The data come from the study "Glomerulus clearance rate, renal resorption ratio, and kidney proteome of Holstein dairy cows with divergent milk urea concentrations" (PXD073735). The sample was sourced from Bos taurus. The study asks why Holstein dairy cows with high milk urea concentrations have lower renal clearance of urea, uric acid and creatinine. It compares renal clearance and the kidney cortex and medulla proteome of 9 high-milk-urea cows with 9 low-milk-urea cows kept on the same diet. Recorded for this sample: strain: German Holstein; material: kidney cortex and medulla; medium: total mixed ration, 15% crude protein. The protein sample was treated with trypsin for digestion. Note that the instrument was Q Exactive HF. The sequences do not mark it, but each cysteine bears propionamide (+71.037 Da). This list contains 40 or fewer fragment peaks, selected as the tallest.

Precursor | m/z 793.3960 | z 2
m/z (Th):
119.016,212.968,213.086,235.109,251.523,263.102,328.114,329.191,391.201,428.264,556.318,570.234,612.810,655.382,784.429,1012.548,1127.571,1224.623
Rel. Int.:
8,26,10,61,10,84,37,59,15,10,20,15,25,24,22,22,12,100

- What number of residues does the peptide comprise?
  Residues: 14.

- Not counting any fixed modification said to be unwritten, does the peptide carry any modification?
  No reportable modification.

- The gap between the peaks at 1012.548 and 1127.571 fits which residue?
  The gap comes to 115.023. The residue that fits is aspartate (D), residue mass 115.027.

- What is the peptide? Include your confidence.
  DFVPDDLEVQVPGR 99%

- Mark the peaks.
  213.086: int. PD | 235.109: a2 | 263.102: b2 | 328.114: int. PDD | 329.191: y3 | 428.264: y4 | 556.318: y5 | 612.810: y11²⁺ | 655.382: y6 | 784.429: y7 | 1012.548: y9 | 1127.571: y10 | 1224.623: y11